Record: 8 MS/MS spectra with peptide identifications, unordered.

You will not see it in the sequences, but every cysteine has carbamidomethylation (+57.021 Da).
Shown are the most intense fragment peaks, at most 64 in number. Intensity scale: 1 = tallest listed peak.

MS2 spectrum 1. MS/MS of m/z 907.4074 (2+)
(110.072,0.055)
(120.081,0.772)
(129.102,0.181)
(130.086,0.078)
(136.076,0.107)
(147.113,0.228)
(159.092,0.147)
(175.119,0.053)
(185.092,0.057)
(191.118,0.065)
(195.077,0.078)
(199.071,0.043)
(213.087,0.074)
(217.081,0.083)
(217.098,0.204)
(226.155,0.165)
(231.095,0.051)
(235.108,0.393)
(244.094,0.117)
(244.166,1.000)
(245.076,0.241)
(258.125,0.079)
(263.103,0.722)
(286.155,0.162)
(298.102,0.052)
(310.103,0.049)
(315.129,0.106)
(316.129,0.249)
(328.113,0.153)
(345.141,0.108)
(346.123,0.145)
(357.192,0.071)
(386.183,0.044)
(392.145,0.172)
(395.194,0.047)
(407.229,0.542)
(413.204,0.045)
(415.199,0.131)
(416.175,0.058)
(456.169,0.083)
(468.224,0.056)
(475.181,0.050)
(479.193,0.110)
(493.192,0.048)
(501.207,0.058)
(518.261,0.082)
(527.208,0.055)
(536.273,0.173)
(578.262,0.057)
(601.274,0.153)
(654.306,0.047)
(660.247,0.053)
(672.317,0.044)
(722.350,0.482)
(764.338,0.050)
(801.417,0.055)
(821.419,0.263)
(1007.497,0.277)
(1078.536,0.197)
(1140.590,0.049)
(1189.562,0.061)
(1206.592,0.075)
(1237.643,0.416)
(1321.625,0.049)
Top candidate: FDETDQAWVWEYPK 99%
Theoretical neutral mass: 1812.7995 Da
Mass error: +0.4 ppm
Intensity explained: 83%
Annotation: 244.166 y2; 120.081 immonium F; 263.103 b2; 407.229 y3; 722.350 y5; 235.108 a2; 1007.497 y7; 821.419 y6; 316.129 int(WE); 245.076 int(DE); 147.113 y1; 1078.536 y8; 129.102 y1-H2O; 536.273 y4; 392.145 b3; 226.155 y2-H2O; 286.155 int(WV); 328.113 int(DET-H2O); 601.274 int(WVWE); 159.092 immonium W; 346.123 int(DET); 415.199 int(VWE); 244.094 int(DQ); 479.193 int(WEY); 345.141 int(TDQ); 136.076 immonium Y; 315.129 int(DQA); 217.081 int(TD); 518.261 y4-H2O; 258.125 int(AW); 130.086 y1-NH3; 1206.592 y9; 357.192 int(AWV); 1189.562 y9-NH3; 501.207 int(DQAW); 416.175 int(TDQA); 578.262 int(VWEY); 475.181 b4-H2O; 1321.625 y10; 493.192 b4; 386.183 int(QAW); 199.071 int(TD-H2O)

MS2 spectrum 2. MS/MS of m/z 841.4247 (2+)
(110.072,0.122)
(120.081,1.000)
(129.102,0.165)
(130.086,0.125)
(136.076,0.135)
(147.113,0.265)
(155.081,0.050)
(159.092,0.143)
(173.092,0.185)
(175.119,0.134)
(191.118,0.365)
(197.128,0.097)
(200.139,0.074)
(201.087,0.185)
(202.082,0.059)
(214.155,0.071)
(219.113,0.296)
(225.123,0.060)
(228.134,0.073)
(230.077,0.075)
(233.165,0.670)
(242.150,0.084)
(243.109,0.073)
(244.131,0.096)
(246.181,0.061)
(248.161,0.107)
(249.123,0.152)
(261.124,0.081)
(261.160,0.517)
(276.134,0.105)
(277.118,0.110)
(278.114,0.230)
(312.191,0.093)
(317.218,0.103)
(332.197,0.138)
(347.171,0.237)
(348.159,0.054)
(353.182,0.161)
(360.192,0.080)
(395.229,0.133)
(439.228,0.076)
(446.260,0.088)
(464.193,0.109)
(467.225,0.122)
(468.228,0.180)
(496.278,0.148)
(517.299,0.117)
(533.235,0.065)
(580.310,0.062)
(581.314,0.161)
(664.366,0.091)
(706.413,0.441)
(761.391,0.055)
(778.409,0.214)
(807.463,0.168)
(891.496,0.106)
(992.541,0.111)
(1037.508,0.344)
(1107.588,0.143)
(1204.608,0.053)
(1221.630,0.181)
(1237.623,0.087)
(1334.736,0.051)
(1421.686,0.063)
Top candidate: LFAENDTINFAEAVK 99%
Theoretical neutral mass: 1680.8359 Da
Mass error: -0.6 ppm
Intensity explained: 50%
Annotation: 120.081 immonium F; 233.165 a2; 261.160 b2; 191.118 int(FA-CO); 219.113 int(FA); 147.113 y1; 778.409 y7; 173.092 int(AE-CO); 201.087 int(AE); 129.102 y1-H2O; 332.197 b3; 130.086 y1-NH3; 517.299 y5; 992.541 y9; 891.496 y8; 317.218 y3; 664.366 y6; 446.260 y4; 230.077 int(ND); 200.139 int(IN-CO); 228.134 int(IN); 1421.686 y13; 246.181 y2; 202.082 int(ND-CO)

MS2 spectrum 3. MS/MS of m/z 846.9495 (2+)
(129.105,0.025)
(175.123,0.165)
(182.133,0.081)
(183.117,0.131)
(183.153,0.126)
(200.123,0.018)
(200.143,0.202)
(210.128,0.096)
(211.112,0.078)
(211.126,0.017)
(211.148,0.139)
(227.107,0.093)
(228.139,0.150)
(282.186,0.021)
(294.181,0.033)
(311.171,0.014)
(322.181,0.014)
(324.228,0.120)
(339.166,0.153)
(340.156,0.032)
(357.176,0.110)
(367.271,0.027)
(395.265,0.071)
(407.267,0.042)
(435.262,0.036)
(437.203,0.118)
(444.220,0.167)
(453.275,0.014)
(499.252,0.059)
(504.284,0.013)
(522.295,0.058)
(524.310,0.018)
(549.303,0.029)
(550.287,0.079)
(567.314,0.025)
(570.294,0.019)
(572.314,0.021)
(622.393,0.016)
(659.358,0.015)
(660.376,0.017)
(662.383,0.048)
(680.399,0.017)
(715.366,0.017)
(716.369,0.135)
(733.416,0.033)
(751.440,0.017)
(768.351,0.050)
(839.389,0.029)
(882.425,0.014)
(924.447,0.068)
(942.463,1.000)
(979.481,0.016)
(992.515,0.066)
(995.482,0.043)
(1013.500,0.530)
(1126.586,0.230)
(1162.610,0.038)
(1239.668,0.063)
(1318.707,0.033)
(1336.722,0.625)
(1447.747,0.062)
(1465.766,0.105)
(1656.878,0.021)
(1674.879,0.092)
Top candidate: QVEPLLAPEGSKPGDR 99%
Theoretical neutral mass: 1691.8842 Da
Mass error: +0.1 ppm
Intensity explained: 65%
Annotation: 942.463 y9; 1336.722 y13; 1013.500 y10; 1126.586 y11; 444.220 y4; 339.166 b3-H2O; 716.369 y7; 324.228 int(PLL); 437.203 b4-NH3; 357.176 b3; 1465.766 y14; 550.287 b5-NH3; 395.265 int(PLLA); 924.447 y9-H2O; 1239.668 y12; 1447.747 y14-H2O; 499.252 int(PEGSK); 662.383 b6-H2O; 995.482 y10-H2O; 1318.707 y13-H2O; 549.303 b5-H2O; 567.314 b5; 572.314 y5; 680.399 b6; 751.440 b7

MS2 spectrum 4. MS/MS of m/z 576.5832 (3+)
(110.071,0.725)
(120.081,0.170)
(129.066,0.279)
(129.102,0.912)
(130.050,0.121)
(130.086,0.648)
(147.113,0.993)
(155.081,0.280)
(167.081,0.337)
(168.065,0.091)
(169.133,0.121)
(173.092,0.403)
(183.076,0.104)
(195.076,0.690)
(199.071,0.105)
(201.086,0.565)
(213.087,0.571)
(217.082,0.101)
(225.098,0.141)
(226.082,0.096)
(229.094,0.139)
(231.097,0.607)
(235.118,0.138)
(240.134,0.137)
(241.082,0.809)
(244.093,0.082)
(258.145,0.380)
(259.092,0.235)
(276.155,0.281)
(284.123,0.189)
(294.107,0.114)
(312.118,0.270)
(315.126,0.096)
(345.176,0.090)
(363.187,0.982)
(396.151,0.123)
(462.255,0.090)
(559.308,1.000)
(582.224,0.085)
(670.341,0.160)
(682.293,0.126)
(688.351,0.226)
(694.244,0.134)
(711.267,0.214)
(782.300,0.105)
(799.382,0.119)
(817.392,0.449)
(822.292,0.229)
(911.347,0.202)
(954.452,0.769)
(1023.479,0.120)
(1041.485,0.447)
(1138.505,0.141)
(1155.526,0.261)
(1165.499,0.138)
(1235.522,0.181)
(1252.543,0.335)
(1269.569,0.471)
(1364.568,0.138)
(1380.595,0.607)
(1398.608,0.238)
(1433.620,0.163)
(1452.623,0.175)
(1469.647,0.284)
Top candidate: EEAENNSHEEPVSEK 99%
Theoretical neutral mass: 1726.7282 Da
Mass error: -0.2 ppm
Intensity explained: 75%
Protein's organism: Spodoptera frugiperda
Annotation: 559.308 y5; 147.113 y1; 363.187 y3; 129.102 y1-H2O; 241.082 b2-H2O; 954.452 y8; 110.071 immonium H; 130.086 y1-NH3; 231.097 a2; 1380.595 y12-H2O; 201.086 int(EA); 1269.569 y11; 817.392 y7; 1041.485 y9; 173.092 y3-H2O++; 258.145 y2-H2O; 1252.543 y11-NH3; 1469.647 y13; 276.155 y2; 312.118 b3-H2O; 1155.526 y10; 1398.608 y12; 259.092 b2; 688.351 y6; 911.347 b8; 1452.623 y13-NH3; 670.341 y6-H2O; 225.098 int(SH); 1138.505 y10-NH3; 229.094 int(NN); 396.151 int(HEE); 1023.479 y9-H2O; 799.382 y7-H2O; 199.071 int(SE-H2O); 183.076 int(EA-H2O); 217.082 int(SE); 226.082 int(EN-H2O); 462.255 y4; 345.176 y3-H2O; 244.093 int(EN)

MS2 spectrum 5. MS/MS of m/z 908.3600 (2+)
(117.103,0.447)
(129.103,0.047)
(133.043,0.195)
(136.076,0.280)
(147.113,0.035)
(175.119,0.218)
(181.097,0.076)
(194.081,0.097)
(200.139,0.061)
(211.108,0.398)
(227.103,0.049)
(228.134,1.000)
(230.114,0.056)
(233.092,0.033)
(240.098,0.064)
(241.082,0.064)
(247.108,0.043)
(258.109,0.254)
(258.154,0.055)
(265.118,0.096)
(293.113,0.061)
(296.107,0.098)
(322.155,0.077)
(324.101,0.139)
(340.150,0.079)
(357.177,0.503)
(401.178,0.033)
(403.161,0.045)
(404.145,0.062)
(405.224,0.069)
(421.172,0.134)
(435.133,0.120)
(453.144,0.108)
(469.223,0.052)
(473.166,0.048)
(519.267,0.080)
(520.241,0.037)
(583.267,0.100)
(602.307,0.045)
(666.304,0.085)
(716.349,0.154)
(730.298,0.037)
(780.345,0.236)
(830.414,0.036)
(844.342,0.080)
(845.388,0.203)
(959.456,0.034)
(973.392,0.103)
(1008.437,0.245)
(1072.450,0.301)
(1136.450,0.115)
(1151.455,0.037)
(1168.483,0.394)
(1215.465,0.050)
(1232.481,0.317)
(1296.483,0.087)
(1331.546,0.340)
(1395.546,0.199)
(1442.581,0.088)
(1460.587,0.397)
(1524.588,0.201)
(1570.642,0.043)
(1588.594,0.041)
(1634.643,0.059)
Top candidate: VQEYCYENM[Oxidation]NFM[Oxidation]R 99%
Theoretical neutral mass: 1814.7062 Da
Mass error: -0.4 ppm
Intensity explained: 58%
Annotation: 228.134 b2; 357.177 b3; 211.108 b2-NH3; 1232.481 y9-CH4SO; 1072.450 y8-CH4SO; 136.076 immonium Y; 780.345 y6-CH4SO; 175.119 y1; 1524.588 y11-CH4SO; 1395.546 y10-CH4SO; 133.043 immonium C(cam); 421.172 int(QEY); 435.133 int(EYC-H2O); 1136.450 y8; 453.144 int(EYC); 973.392 y7; 583.267 y4; 1296.483 y9; 666.304 y5-CH4SO; 844.342 y6; 519.267 y4-CH4SO; 340.150 b3-NH3; 322.155 y2; 405.224 y3-CH4SO; 200.139 a2; 258.154 y2-CH4SO; 469.223 y3; 403.161 int(QEY-H2O); 1588.594 y11; 730.298 y5; 520.241 b4

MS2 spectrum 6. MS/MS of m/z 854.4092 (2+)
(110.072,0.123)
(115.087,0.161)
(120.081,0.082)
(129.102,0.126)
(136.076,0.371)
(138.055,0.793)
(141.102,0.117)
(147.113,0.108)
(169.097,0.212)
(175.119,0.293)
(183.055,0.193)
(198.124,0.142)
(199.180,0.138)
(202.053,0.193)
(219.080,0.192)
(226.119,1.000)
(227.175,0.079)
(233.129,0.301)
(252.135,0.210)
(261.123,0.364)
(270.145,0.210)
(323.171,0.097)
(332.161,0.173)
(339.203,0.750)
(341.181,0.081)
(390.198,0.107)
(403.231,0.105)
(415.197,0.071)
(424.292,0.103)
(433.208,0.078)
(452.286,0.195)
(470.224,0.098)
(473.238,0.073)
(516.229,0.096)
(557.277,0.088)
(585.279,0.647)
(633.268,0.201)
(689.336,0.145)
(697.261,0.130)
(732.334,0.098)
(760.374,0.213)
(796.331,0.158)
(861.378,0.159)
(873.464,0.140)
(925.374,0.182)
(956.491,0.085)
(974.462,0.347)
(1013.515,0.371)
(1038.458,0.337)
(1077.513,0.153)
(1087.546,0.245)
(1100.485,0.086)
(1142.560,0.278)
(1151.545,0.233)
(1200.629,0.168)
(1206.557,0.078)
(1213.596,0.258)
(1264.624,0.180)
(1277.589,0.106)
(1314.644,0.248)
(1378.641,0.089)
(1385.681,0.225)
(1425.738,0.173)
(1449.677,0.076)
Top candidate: AM[Oxidation]PQLILEVCM[Oxidation]AGDK 90%
Theoretical neutral mass: 1706.8042 Da
Mass error: -0.2 ppm
Intensity explained: 26%
Annotation: 974.462 y9-CH4SO; 1038.458 y9; 1087.546 y10-CH4SO; 1151.545 y10; 252.135 b3-CH4SO; 633.268 y6-CH4SO; 219.080 b2; 925.374 y8; 1264.624 y11; 1425.738 y13-CH4SO; 1200.629 y11-CH4SO; 861.378 y8-CH4SO; 796.331 y7; 697.261 y6; 129.102 y1-H2O; 147.113 y1; 390.198 y4; 732.334 y7-CH4SO; 557.277 b5; 473.238 y5-CH4SO

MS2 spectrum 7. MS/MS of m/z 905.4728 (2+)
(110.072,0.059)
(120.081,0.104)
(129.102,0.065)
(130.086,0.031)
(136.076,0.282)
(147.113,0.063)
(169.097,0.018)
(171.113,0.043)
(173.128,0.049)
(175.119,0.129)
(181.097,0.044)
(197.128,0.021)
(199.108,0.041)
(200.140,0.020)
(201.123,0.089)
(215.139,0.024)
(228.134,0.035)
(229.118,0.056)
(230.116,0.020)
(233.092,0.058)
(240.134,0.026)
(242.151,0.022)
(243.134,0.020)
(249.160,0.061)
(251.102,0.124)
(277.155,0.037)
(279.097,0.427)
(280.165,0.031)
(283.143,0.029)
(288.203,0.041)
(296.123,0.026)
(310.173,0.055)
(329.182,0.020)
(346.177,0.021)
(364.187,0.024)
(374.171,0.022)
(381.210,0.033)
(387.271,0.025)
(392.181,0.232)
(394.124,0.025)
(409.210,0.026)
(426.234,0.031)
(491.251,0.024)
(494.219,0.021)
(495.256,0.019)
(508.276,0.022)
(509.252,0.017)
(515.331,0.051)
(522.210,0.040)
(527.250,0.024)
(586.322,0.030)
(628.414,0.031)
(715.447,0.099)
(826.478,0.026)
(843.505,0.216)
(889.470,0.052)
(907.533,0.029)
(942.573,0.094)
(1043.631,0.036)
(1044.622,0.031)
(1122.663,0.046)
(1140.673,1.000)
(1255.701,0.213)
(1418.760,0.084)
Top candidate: YDLYDPTVQSIQVLR 99%
Theoretical neutral mass: 1808.9309 Da
Mass error: +0.1 ppm
Intensity explained: 77%
Annotation: 1140.673 y10; 279.097 b2; 136.076 immonium Y; 392.181 b3; 843.505 y7; 1255.701 y11; 175.119 y1; 251.102 a2; 715.447 y6; 942.573 y8; 201.123 int(TV); 1418.760 y12; 249.160 int(LY-CO); 229.118 int(DL); 515.331 y4; 173.128 int(TV-CO); 1122.663 y10-H2O; 181.097 int(PT-H2O); 171.113 int(PT-CO); 288.203 y2; 199.108 int(PT); 277.155 int(LY); 228.134 int(VQ); 426.234 int(PTVQ); 628.414 y5; 826.478 y7-NH3; 387.271 y3; 364.187 a3; 374.171 b3-H2O; 242.151 int(IQ); 200.140 int(VQ-CO); 329.182 int(TVQ)

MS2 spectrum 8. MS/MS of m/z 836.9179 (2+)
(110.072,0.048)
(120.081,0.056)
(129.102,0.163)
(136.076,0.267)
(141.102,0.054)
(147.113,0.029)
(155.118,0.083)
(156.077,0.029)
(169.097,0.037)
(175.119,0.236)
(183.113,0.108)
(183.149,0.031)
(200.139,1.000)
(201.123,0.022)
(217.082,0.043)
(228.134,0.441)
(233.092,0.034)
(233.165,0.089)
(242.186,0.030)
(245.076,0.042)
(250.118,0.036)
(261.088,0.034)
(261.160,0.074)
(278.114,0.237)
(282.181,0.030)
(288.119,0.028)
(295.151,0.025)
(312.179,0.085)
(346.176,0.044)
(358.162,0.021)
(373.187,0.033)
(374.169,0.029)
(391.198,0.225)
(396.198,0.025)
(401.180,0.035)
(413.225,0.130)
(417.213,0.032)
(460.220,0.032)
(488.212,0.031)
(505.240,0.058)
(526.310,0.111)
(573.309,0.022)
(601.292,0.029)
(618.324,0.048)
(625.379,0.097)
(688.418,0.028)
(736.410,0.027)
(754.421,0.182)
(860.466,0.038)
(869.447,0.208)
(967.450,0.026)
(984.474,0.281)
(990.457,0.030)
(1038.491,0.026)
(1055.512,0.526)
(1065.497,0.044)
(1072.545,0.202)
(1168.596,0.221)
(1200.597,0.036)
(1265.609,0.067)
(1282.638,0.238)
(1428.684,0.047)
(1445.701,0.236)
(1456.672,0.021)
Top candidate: NIYNLADDEVLTHR 99%
Theoretical neutral mass: 1671.8216 Da
Mass error: -0.2 ppm
Intensity explained: 78%
Protein's organism: Spodoptera frugiperda
Annotation: 200.139 a2; 1055.512 y9; 228.134 b2; 984.474 y8; 136.076 immonium Y; 1282.638 y11; 278.114 int(YN); 1445.701 y12; 175.119 y1; 391.198 b3; 1168.596 y10; 869.447 y7; 754.421 y6; 413.225 y3; 526.310 y4; 625.379 y5; 312.179 y2; 1265.609 y11-NH3; 505.240 b4; 110.072 immonium H; 618.324 b5; 1428.684 y12-NH3; 217.082 int(DE-CO); 245.076 int(DE); 250.118 int(YN-CO); 373.187 b3-H2O; 488.212 b4-NH3; 601.292 b5-NH3; 374.169 b3-NH3; 736.410 y6-H2O; 1038.491 y9-NH3; 967.450 y8-NH3; 295.151 y2-NH3; 396.198 y3-NH3

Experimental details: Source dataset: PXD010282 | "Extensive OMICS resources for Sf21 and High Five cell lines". The study covers Spodoptera frugiperda and Trichoplusia ni. Digested with trypsin. Fragment m/z values are singly charged equivalents where a charge could be assigned, and as recorded otherwise.